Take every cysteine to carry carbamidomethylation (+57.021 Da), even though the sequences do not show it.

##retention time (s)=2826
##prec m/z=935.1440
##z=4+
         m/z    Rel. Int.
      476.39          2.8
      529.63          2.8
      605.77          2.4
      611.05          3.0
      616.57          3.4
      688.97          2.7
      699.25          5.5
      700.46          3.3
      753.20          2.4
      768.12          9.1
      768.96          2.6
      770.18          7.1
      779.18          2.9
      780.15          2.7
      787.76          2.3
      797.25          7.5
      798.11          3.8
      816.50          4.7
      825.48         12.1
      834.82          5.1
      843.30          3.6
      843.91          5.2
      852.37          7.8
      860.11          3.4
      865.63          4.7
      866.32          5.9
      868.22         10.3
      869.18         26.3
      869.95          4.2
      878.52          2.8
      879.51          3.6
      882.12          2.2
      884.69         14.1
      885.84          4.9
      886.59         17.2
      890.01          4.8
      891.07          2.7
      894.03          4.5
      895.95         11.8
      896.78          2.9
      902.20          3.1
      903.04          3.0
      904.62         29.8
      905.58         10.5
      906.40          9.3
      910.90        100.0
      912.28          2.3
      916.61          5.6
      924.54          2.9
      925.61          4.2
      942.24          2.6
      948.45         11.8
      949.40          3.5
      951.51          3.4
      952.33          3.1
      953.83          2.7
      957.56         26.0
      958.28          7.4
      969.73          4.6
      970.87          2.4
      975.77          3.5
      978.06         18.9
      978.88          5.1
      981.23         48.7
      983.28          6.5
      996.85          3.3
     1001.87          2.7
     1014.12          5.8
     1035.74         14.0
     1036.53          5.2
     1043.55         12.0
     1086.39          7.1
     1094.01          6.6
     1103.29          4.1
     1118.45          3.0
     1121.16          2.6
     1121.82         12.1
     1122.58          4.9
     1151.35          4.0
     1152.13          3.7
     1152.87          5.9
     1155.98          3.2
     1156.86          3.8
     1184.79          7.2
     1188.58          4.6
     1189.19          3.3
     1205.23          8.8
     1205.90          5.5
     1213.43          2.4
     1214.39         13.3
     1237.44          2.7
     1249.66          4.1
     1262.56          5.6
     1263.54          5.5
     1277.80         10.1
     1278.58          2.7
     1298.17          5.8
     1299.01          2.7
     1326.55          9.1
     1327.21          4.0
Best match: SVS(+79.97)KESVASMGADS(+79.97)GDDFASDGSSSREDLSSQLLR - 0.35; S(+79.97)VSKESVASMGADS(+79.97)GDDFASDGSSSREDLSSQLLR - 0.35; SVSKES(+79.97)VASMGADS(+79.97)GDDFASDGSSSREDLSSQLLR - 0.20; SVSKESVAS(+79.97)MGADS(+79.97)GDDFASDGSSSREDLSSQLLR - 0.05
The peaks do not settle the modification site.
Species: Mus musculus
Precursor neutral mass: 3736.547 Da
Assignments (top candidate): 816.50 = y7, 825.48 = y15++, 869.18 = y16++, 904.62 = y17++, 978.06 = y18++, 1205.23 = y22++, 1326.55 = y25++, 884.69 = y25+++, 981.23 = y28+++, 797.25 = b7, 868.22 = b8, 1086.39 = b10, 1214.39 = b12, 1277.80 = y25-H3PO4++, 699.25 = b7-H3PO4, 843.30 = b17-H3PO4++, 768.12 = y14++ or b15-H2O++, 957.56 = y27+++ or b18-NH3++, 1035.74 = y19++ or b20-H2O++, 1043.55 = y9-NH3 or y30+++, 1121.82 = y21++ or b22-H2O++, 910.90 = parent-H3PO4++++, 798.11 = b7 iso1

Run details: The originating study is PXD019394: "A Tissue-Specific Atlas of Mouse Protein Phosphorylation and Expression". The sample was sourced from Mus musculus. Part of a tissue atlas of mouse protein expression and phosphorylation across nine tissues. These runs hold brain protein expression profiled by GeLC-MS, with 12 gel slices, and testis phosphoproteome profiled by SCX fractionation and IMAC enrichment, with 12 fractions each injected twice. The sample: run type: fraction series; material: testis; extract: phosphopeptides, SCX-IMAC enrichment; fraction: 7. Enzyme: trypsin. Spectra from LTQ Orbitrap, fragmentation method CID. Fragment m/z values are accurate only to about 0.5.